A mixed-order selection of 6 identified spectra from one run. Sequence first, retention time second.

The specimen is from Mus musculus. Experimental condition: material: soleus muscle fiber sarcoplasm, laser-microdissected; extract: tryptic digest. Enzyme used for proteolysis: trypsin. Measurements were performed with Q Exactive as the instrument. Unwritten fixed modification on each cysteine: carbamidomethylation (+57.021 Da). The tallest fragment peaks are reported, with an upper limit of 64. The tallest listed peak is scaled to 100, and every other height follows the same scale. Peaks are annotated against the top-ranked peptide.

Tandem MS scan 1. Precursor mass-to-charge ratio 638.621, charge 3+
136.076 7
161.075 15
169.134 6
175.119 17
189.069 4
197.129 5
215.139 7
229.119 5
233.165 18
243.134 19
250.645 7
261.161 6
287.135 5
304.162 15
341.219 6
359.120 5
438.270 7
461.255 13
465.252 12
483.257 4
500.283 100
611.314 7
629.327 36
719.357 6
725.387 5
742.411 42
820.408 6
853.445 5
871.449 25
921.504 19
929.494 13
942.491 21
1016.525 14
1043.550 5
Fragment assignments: immonium Y (136.076) | a2 (161.075) | int(PV-28) (169.134) | y1 (175.119) | b2 (189.069) | int(PV) (197.129) | int(EI-28) (215.139) | int(VE) (229.119) | int(EI) (243.134) | y4^2+ (250.645) | y2-17 (287.135) | y2 (304.162) | y4-17 (483.257) | y4 (500.283) | y5-18 (611.314) | y5 (629.327) | y6-17 (725.387) | y6 (742.411) | y7-18 (853.445) | y7 (871.449) | y8 (942.491)
Sequence: GMSDYSETTAEIEPVER
Certainty: 99%
RT: 56.5 min

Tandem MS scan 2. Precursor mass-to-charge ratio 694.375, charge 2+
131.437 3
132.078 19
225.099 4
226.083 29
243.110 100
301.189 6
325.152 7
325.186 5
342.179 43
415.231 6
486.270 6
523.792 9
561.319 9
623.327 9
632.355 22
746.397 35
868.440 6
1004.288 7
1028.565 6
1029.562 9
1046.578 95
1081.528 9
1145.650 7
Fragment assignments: b2-18 (225.099) | b2-17 (226.083) | b2 (243.110) | y3 (301.189) | b3-17 (325.152) | int(QVP) (325.186) | b3 (342.179) | y4 (415.231) | y5 (486.270) | y10^2+ (523.792) | int(PINVH) (561.319) | y6 (623.327) | int(PINVHA) (632.355) | y10-17 (1029.562) | y10 (1046.578) | y11 (1145.650)
Sequence: NQVPINVHANPGK
Certainty: 99%
RT: 30.8 min

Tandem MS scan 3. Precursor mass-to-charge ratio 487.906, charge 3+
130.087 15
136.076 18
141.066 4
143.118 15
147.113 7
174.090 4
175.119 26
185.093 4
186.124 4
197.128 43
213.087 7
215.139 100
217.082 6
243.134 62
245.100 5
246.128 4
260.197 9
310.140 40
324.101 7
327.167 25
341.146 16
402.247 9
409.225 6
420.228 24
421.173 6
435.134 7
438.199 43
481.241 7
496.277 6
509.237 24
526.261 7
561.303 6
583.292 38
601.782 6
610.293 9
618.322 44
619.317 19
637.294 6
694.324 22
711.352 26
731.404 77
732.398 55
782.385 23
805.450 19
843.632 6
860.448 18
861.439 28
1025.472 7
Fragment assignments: y1-17 (130.087) | immonium Y (136.076) | y1 (147.113) | a2 (215.139) | b2 (243.134) | y2 (260.197) | int(PPD) (310.140) | int(PDQ) (341.146) | y3 (420.228) | int(PPDQ) (438.199) | int(PPDQA) (509.237) | y4 (583.292) | y10-17^2+ (601.782) | y10^2+ (610.293) | int(PPDQAQ) (637.294) | y5-17 (694.324) | y5 (711.352) | y6 (782.385) | y8 (1025.472)
Sequence: ELPPDQAQYCIK
Certainty: 99%
RT: 47.4 min

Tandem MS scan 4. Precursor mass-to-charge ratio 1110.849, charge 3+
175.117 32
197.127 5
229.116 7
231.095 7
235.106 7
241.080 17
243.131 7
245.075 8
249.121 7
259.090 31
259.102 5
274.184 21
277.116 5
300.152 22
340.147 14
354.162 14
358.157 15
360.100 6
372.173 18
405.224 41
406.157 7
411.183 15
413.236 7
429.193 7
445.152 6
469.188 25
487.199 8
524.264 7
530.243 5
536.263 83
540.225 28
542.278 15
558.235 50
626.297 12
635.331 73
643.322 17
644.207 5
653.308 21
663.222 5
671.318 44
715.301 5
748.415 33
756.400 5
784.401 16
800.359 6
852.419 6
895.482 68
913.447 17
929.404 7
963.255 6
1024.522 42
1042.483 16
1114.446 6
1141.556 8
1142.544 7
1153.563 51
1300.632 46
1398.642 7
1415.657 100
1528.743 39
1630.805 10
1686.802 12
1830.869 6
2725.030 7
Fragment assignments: y1 (175.117) | int(LD) (229.116) | a2 (231.095) | b2-18 (241.080) | int(EL) (243.131) | int(DE) (245.075) | int(FE-28) (249.121) | b2 (259.090) | y2 (274.184) | int(FE) (277.116) | int(LDA) (300.152) | int(ELD-18) (340.147) | b3-18 (354.162) | int(ELD) (358.157) | int(DED) (360.100) | b3 (372.173) | y3 (405.224) | int(FEE) (406.157) | int(LDAI) (413.236) | int(ELDA) (429.193) | b4-18 (469.188) | b4 (487.199) | a5 (530.243) | y4 (536.263) | b5-18 (540.225) | b5 (558.235) | y5 (635.331) | a6 (643.322) | b6-18 (653.308) | b6 (671.318) | y6 (748.415) | b7 (784.401) | y7 (895.482) | b8 (913.447) | y8 (1024.522) | b9 (1042.483) | b10 (1141.556) | y9 (1153.563) | y10 (1300.632) | y11-17 (1398.642) | y11 (1415.657) | y12 (1528.743) | y14 (1686.802) | y16 (1830.869)
Sequence: EELDAIIEEVDEDGSGTIDFEEFLVMMVR
Certainty: 99%
RT: 115.2 min

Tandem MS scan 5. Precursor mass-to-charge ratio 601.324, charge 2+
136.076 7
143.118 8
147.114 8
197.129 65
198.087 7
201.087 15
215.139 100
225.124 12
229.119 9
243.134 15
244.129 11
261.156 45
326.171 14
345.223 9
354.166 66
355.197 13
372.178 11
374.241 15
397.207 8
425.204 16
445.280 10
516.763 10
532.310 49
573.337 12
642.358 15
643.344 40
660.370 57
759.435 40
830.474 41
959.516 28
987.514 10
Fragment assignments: y1 (147.114) | int(EA) (201.087) | a2 (215.139) | b2-18 (225.124) | b2 (243.134) | y2-17 (244.129) | y2 (261.156) | b3-18 (354.166) | b3 (372.178) | y3 (374.241) | b4-18 (425.204) | y4 (445.280) | y5 (532.310) | y6-18 (642.358) | y6-17 (643.344) | y6 (660.370) | y7 (759.435) | y8 (830.474) | y9 (959.516)
Sequence: ELEAVQSAINK
Certainty: 99%
RT: 42.9 min

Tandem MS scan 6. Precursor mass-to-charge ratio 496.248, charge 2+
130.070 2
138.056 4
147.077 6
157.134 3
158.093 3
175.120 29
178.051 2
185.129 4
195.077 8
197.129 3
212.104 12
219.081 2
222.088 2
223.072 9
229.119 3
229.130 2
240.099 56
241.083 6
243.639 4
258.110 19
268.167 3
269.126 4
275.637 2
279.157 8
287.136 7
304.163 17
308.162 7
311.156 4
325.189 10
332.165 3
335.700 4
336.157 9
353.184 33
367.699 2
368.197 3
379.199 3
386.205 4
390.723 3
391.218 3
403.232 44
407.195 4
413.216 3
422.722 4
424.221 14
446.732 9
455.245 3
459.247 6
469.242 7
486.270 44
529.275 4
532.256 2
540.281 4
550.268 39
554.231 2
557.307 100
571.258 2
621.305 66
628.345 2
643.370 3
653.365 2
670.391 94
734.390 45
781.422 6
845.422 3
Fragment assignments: int(LA-28) (157.134) | y1-17 (158.093) | y1 (175.120) | int(LA) (185.129) | int(AM(ox)) (219.081) | int(VE) (229.119) | b2-18 (240.099) | b2-17 (241.083) | y4-64^2+ (243.639) | b2 (258.110) | y4^2+ (275.637) | y5-64^2+ (279.157) | y2-17 (287.136) | y2 (304.163) | y5^2+ (311.156) | int(LAM(ox)) (332.165) | y6-64^2+ (335.700) | b3-18 (353.184) | y6^2+ (367.699) | y3-17 (386.205) | y3 (403.232) | y7-18^2+ (422.722) | b4-18 (424.221) | y4-64 (486.270) | y4-18 (532.256) | y4 (550.268) | y5-64 (557.307) | b5-18 (571.258) | y5 (621.305) | y6-64 (670.391) | y6 (734.390) | y7-17 (845.422)
Sequence: EQLAM(ox)VER
Certainty: 99%
RT: 27.0 min